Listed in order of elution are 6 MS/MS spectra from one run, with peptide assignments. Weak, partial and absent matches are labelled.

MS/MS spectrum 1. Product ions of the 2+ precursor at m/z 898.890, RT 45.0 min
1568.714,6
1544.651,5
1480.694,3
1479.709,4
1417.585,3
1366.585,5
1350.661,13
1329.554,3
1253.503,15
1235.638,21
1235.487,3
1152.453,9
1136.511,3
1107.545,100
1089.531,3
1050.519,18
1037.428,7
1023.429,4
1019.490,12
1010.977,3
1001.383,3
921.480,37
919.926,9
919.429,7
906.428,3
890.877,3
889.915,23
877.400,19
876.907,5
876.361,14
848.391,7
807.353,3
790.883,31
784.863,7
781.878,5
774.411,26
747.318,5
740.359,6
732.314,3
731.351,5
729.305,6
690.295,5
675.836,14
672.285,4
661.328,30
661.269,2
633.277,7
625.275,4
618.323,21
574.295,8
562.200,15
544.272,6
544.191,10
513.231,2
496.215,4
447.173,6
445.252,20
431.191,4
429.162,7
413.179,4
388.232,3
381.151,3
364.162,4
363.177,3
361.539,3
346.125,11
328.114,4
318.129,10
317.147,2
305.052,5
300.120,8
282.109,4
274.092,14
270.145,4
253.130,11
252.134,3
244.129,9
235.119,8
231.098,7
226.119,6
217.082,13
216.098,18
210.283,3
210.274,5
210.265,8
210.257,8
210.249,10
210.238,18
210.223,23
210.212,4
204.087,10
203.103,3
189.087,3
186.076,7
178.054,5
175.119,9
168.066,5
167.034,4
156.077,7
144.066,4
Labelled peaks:
- y1, 156.077
- y2, 253.130
- y4, 496.215
- y5, 633.277
- y7, 877.400
- y8, 1037.428
- y9, 1152.453
- y10, 1253.503
- y11, 1366.585
- b2, 216.098
- b3, 317.147
- b4, 431.191
- b5, 544.272
- b13, 1544.651
- y2-H2O, 235.119
- y3-H2O, 363.177
- y3-NH3, 364.162
- y10-H2O, 1235.487
- y12-NH3(2+), 732.314
- b3-NH3, 300.120
- b4-H2O, 413.179
Best candidate: SQTNLTDC[Carbamidomethyl]PFHDQPH, secure
Monoisotopic mass: 1795.7584 Da
From protein: Cystatin-C (Cst3, P21460)
Specificity: one end was not made by the enzyme
Order not shown by the fragments: S1-Q2, P9-F10, D12-Q13

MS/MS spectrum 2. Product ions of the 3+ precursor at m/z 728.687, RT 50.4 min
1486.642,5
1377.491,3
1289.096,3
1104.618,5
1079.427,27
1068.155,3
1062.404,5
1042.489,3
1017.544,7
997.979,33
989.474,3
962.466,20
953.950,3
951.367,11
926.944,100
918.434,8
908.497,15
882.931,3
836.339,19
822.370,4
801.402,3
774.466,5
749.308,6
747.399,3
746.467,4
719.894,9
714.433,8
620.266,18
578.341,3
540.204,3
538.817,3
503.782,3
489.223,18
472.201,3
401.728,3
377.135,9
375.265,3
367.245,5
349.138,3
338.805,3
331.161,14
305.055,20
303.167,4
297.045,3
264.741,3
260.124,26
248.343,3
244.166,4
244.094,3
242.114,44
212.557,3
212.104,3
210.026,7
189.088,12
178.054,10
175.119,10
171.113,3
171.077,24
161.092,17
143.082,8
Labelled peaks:
- y1, 175.119
- y4, 489.223
- y5, 620.266
- y6, 749.308
- y7, 836.339
- y8, 951.367
- y9, 1079.427
- y13, 1486.642
- y16(2+), 926.944
- y17(2+), 962.466
- y18(2+), 997.979
- b2, 189.088
- b3, 260.124
- b4, 331.161
- b9, 908.497
- b11, 1104.618
- y4-NH3, 472.201
- y9-NH3, 1062.404
- y16-NH3(2+), 918.434
- y17-NH3(2+), 953.950
- y18-NH3(2+), 989.474
- b2-H2O, 171.077
- b3-H2O, 242.114
- a2, 161.092
- a4, 303.167
- int. AA, 143.082
- int. PN, 212.104
- int. QD, 244.094
- int. PIR, 367.245
- int. PIRPN, 578.341
Best candidate: TSAAPIRPNPVQDSEMGPC[Carbamidomethyl]R selected as M+1, secure
Monoisotopic mass: 2182.0259 Da
From protein: Insulin-like growth factor-binding protein 6 (Igfbp6, P47880)
Order not shown by the fragments: T1-S2, P5-R7, P8-N9, P10-V11, G17-C19

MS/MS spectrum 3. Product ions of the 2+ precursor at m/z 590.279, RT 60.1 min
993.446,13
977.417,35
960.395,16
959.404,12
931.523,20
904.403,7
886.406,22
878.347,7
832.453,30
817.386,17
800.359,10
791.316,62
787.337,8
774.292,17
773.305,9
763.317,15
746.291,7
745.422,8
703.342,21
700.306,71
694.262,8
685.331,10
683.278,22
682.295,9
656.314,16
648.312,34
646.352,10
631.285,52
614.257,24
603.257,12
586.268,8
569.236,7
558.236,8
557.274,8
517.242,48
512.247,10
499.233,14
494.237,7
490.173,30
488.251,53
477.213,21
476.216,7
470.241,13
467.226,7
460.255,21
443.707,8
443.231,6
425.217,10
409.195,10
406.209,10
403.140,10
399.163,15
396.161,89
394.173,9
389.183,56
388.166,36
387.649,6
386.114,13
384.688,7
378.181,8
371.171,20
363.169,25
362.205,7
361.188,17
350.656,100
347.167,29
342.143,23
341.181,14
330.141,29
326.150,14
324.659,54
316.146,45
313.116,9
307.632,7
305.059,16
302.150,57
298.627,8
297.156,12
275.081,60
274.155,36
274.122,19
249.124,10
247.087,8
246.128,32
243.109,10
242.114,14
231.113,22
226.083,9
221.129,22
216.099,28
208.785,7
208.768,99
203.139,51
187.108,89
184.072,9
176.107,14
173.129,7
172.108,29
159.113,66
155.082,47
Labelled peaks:
- y2, 203.139
- y3, 363.169
- y4, 477.213
- y9, 993.446
- b2, 187.108
- b4, 341.181
- b5, 488.251
- b7, 703.342
- b8, 817.386
- b9, 977.417
- b5-H2O, 470.241
- b6-H2O, 557.274
- b7-H2O, 685.331
- b8-NH3, 800.359
- b9-H2O, 959.404
- b9-NH3, 960.395
- a2, 159.113
- a5, 460.255
- int. SPG, 242.114
- int. PGF, 302.150
- int. SQN, 330.141
- int. NC[Carbamidomethyl]L, 388.166
- int. SPGF, 389.183
- int. QNC[Carbamidomethyl], 403.140
- int. SQNC[Carbamidomethyl], 490.173
- int. PGFSQ, 517.242
- int. PGFSQN, 631.285
Best candidate: VSPGFSQNC[Carbamidomethyl]LA, secure
Monoisotopic mass: 1178.5390 Da
From protein: Autotaxin (Enpp2, Q9R1E6)
Specificity: one end was not made by the enzyme
Order not shown by the fragments: V1-S2, P3-G4, S6-Q7, L10-A11

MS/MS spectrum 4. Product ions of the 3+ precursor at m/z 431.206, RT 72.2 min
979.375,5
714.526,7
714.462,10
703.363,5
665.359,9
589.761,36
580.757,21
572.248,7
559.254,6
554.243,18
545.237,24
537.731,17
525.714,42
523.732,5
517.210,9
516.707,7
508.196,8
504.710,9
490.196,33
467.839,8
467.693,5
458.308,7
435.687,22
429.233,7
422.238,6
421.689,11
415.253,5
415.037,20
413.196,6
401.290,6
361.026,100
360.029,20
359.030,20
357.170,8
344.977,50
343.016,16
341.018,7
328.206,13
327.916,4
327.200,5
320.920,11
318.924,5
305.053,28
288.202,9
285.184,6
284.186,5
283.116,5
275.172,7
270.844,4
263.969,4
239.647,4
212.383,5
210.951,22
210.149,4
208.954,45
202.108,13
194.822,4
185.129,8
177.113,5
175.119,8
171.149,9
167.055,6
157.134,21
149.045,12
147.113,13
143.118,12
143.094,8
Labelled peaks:
- y1, 147.113
- y3, 275.172
- y4, 422.238
- y9(2+), 504.710
- y10(2+), 554.243
- y11(2+), 589.761
- b2, 185.129
- y10-H2O(2+), 545.237
- y11-H2O(2+), 580.757
- a2, 157.134
Best candidate: LAVGSQFEFGAK, carrying a calcium ion in place of two protons (+37.947 Da) at an undetermined site, probable
From protein: Complement factor H (Cfh, P06909)

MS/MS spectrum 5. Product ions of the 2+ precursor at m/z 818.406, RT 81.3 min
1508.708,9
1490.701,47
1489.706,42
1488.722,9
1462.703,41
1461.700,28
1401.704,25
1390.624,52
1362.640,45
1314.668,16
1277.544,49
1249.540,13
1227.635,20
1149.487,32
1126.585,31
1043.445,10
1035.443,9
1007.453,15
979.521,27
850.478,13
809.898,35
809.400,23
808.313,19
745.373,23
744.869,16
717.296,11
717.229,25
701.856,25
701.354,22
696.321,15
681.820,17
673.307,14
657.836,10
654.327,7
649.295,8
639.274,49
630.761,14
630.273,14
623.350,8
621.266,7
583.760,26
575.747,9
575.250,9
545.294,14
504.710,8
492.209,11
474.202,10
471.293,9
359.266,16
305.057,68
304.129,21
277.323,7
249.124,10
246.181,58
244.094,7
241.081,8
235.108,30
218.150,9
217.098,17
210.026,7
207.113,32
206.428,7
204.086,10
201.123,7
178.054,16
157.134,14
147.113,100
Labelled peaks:
- y1, 147.113
- y2, 246.181
- y3, 359.266
- y8, 979.521
- y9, 1126.585
- y10, 1227.635
- y11, 1314.668
- y11(2+), 657.836
- y12, 1401.704
- y12(2+), 701.354
- y13, 1488.722
- y13(2+), 744.869
- b2, 235.108
- b7, 808.313
- b9, 1035.443
- b10, 1149.487
- b11, 1277.544
- b12, 1390.624
- b13, 1489.706
- b2-H2O, 217.098
- b3-H2O, 304.129
- b5-H2O, 492.209
- b6-H2O, 639.274
- a2, 207.113
- a9, 1007.453
- a11, 1249.540
- a12, 1362.640
- a13, 1461.700
- precursor-H2O(2+), 809.400
- precursor-NH3(2+), 809.898
- int. TF, 249.124
- y12(2+)+i, 701.856
- y13(2+)+i, 745.373
- a13+i, 1462.703
- b13+i, 1490.701
Best candidate: FSSSTFEQVNQLVK plus a sodium ion in place of a proton (+21.982 Da), site not determined, probable
From protein: Vitamin D-binding protein (Gc, P21614)

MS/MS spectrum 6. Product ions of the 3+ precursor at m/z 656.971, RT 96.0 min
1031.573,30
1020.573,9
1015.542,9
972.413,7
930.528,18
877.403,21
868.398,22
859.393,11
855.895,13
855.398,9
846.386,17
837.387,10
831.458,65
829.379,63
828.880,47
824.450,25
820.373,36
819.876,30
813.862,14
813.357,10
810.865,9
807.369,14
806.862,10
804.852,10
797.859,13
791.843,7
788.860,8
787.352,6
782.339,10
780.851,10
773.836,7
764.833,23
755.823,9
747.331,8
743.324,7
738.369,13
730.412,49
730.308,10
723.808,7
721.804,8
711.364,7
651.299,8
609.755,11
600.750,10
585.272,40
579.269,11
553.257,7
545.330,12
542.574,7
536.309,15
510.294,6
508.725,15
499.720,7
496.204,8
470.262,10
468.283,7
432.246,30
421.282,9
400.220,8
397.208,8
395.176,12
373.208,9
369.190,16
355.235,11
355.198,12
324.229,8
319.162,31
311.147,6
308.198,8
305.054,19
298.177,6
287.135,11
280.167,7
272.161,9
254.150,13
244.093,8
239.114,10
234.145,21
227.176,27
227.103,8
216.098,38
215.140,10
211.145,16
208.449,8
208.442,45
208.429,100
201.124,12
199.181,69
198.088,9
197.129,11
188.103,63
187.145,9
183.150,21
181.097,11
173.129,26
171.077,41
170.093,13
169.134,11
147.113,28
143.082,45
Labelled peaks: none made
Best candidate: unknown

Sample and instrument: Sample: Mus musculus. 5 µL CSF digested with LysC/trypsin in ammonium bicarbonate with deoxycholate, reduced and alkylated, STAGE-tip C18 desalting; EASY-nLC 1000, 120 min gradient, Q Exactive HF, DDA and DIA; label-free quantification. Sample conditions: material: cerebrospinal fluid. enzyme=trypsin. Setup: Q Exactive HF, HCD.